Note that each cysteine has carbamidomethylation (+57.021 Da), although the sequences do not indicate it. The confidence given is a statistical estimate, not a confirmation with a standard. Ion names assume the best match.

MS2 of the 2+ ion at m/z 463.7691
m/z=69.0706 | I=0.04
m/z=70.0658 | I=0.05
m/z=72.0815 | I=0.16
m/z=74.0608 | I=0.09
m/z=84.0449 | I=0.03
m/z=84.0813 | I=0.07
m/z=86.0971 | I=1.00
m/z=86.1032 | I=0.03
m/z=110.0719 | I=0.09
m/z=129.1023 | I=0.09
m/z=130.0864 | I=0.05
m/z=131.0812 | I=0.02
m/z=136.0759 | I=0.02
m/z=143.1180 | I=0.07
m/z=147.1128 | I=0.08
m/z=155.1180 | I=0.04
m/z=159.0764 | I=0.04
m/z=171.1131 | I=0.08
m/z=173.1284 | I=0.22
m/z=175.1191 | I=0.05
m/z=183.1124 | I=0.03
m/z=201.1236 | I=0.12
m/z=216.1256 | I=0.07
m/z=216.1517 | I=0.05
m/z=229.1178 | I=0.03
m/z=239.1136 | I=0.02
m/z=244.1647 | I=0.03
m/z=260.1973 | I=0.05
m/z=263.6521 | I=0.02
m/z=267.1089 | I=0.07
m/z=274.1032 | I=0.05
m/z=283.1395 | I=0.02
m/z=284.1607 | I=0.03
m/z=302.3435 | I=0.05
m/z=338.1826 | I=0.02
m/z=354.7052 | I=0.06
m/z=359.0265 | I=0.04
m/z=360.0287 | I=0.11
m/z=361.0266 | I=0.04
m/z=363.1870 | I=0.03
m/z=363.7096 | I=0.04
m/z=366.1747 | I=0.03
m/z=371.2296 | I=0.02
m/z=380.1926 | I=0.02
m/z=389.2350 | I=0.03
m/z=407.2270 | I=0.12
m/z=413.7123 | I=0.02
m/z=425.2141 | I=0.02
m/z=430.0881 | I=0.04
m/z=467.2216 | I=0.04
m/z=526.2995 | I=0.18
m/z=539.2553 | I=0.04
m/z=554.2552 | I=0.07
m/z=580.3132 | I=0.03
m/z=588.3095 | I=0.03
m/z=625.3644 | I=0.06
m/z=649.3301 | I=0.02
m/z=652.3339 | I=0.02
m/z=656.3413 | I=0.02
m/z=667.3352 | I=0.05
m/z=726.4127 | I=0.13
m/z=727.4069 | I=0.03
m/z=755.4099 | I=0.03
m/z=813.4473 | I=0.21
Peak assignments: 147.1128 [y_1], 260.1973 [y_2], 389.2350 [y_3], 526.2995 [y_4], 263.6521 [y_4²⁺], 625.3644 [y_5], 726.4127 [y_6], 363.7096 [y_6²⁺], 813.4473 [y_7], 407.2270 [y_7²⁺], 201.1236 [b_2], 667.3352 [b_6], 129.1023 [y_1-H2O], 130.0864 [y_1-NH3], 371.2296 [y_3-H2O], 354.7052 [y_6-H2O²⁺], 183.1124 [b_2-H2O], 284.1607 [b_3-H2O], 649.3301 [b_6-H2O], 173.1284 [a_2], 239.1136 [int HE-CO], 267.1089 [int HE], 338.1826 [int TVH], 366.1747 [int VHE], 380.1926 [int HEL], 425.2141 [int STVH], 467.2216 [int TVHE], 72.0815 [immonium V], 74.0608 [immonium T], 84.0449 [immonium E-H2O], 84.0813 [immonium K-NH3], 86.0971 [immonium L/I], 110.0719 [immonium H]
Sequence: ISTVHELK (0.99)
Modified residues: none
Intensity explained: 72%
Backbone bonds with an ion: 7 of 7
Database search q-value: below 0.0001
Order taken from the database: none

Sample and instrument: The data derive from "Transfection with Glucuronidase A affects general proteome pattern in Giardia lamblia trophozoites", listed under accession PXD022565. The specimen is from Giardia duodenalis assemblage B. Sample details: strain: WBC6; material: trophozoites; genotype: wild type (untransfected); medium: modified TYI-S-33. Protease: trypsin. Spectra were recorded on Q Exactive HF using HCD fragmentation.